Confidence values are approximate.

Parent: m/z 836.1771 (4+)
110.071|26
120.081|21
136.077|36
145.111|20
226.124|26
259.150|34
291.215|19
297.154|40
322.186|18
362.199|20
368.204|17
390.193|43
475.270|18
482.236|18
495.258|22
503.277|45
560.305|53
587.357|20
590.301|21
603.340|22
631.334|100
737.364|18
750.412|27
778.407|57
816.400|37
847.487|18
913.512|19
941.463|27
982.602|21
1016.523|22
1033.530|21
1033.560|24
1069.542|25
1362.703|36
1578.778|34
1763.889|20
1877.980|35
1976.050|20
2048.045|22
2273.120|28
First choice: (itraq4)-NMIGAFYQPQAVIADTDTLDSLPEREFR (probable, 90%)
Chemical formula: C145[13C]3H229N38[15N]O47S; Monoisotopic mass: 3340.6520 Da; Error: +8.2 ppm; Explained intensity: 72%; Bond coverage: 13 of 27; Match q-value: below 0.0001; Neutral mass: 3340.679 Da; Residues the ladder does not order: P9-Q10, A11-D15, T16-D17, T18-D20, S21-E26, F27-R28
Fragment annotation:
120.081  immonium F
136.077  immonium Y
145.111  tag ion
259.150  b_1
297.154  internal PQA
322.186  y_2
362.199  a_2
390.193  b_2
503.277  b_3
560.305  b_4
590.301  y_4-NH3
603.340  a_5
631.334  b_5
750.412  a_6
778.407  b_6
816.400  y_6-NH3
941.463  b_7
1016.523  y_8-NH3
1033.530  y_8
1069.542  b_8
1362.703  y_11
1578.778  y_13
1763.889  b_15
2048.045  y_18
2273.120  y_20

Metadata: The origin of the sample is Acidithiobacillus ferrooxidans ATCC 53993. Sample details: strain: ATCC 53993; material: cells; itraq mix: control (114), adapted to 100 mM CdSO4 (115), 60 min shock in 75 mM CdSO4 (116). Digestion enzyme: trypsin. MS instrument: TripleTOF 5600.